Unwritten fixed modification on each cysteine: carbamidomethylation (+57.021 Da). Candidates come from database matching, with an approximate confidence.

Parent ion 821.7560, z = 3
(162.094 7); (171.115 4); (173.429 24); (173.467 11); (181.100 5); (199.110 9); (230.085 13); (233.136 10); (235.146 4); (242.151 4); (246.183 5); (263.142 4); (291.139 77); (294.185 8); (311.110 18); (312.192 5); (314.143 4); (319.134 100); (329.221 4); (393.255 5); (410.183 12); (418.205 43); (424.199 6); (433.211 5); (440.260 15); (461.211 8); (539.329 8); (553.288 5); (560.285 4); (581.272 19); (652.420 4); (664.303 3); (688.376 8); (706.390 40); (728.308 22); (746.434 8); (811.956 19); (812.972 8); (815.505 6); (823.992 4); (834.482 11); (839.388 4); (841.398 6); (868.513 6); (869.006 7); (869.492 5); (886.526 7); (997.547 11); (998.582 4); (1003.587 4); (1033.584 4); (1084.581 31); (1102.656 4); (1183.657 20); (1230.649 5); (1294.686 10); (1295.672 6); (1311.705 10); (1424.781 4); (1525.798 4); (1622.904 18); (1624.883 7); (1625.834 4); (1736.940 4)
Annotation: {"246.18": "y2", "393.26": "y3", "706.39": "y6", "834.48": "y7", "997.55": "y8", "1084.58": "y9", "1183.66": "y10", "1311.71": "y11", "1424.78": "y12", "1622.90": "y14", "811.96": "y14 2+", "868.51": "y15 2+", "319.13": "b2", "418.21": "b3", "581.27": "b4", "728.31": "b5", "841.40": "b6", "688.38": "y6-H2O", "1294.69": "y11-NH3", "664.30": "b5-CH4SO", "162.09": "a1", "291.14": "a2", "171.12": "internal PT-CO", "181.10": "internal PT-H2O", "199.11": "internal PT", "235.15": "internal VY-CO", "242.15": "internal LQ", "263.14": "internal VY", "311.11": "internal YM(ox)", "410.18": "internal VYM(ox)", "424.20": "internal YM(ox)L", "440.26": "internal PTLQ", "461.21": "internal PTDF", "539.33": "internal PTLQV"}
Likeliest peptide: (+26)-YEVYM(ox)LPTLQVSYKPTDFVK 90%
Modifications: an acetaldehyde adduct on the N-terminus and oxidation on M5 | Cleavages seen: 14 of 19 | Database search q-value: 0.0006 | Protein's organism: Fusobacterium nucleatum | Order taken from the database: Y1-E2, P7-T8, P15-D17, V19-K20

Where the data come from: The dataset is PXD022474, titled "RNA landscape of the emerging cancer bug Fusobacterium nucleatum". The sample was taken from Fusobacterium nucleatum subsp. nucleatum ATCC 23726. The study maps the RNA landscape of Fusobacterium nucleatum and tests the regulatory sRNA FoxI by proteomics. Total protein or outer membrane fractions were analysed from bacteria carrying an empty vector, a FoxI overexpression plasmid, or a plasmid expressing the mutant FoxI-3C, with a gel region of interest analysed. The sample: strain: ATCC 23726. Peptides were generated by digestion with trypsin. Fragmentation by HCD; spectra measured on Orbitrap Fusion.